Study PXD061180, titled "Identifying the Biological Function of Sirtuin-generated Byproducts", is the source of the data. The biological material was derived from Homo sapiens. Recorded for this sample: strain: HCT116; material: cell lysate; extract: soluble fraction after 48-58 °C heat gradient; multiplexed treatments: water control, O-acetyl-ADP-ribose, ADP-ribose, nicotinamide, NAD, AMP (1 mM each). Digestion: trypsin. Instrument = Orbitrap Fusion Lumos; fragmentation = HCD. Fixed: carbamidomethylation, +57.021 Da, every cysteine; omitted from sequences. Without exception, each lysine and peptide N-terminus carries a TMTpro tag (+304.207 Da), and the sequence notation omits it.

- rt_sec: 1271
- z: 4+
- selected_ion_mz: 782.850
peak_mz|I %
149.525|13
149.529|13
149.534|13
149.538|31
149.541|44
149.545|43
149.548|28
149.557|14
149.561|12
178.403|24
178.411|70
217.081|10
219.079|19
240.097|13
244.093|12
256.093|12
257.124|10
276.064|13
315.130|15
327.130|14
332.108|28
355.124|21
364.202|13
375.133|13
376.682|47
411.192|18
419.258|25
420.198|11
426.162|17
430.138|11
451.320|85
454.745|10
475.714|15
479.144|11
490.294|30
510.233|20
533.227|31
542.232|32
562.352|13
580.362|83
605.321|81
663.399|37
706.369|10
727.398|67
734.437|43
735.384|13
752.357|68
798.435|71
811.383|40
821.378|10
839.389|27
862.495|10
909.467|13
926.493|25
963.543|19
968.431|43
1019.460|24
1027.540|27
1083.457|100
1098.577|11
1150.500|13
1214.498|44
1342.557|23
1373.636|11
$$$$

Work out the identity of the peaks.
217.08 internal SE | 219.08 internal AM[+15.9949] | 244.09 internal QD | 257.12 internal QQ | 276.06 internal DC | 315.13 internal QDA | 332.11 internal SED | 364.20 y3(2+) | 375.13 internal DMQ | 419.26 b1 | 451.32 y1 | 454.75 y5-18(2+) | 479.14 internal DM[+15.9949]SE | 490.29 b2 | 562.35 y2-18 | 580.36 y2 | 605.32 b3 | 663.40 y3-64 | 727.40 y3 | 734.44 y4-64 | 752.36 b4 | 798.44 y4 | 821.38 b5-18 | 839.39 b5 | 862.50 y5-64 | 909.47 y5-17 | 926.49 y5 | 963.54 y6-64 | 968.43 b6 | 1019.46 b7-64 | 1027.54 y6 | 1083.46 b7 | 1098.58 y7 | 1150.50 b8-64 | 1214.50 b8 | 1342.56 b9 | 1373.64 y9

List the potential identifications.
NADM[+15.9949]SEDMQQDAVDCATQAM[+15.9949]EK
How sure: very strong, 99%

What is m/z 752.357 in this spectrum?
Ion b4 is the peak at m/z 752.357: the first 4 residues (NADM), charge 1+.

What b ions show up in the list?
b1, b2, b3, b4, b5, b6, b7, b8 and b9.

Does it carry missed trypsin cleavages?
It has none.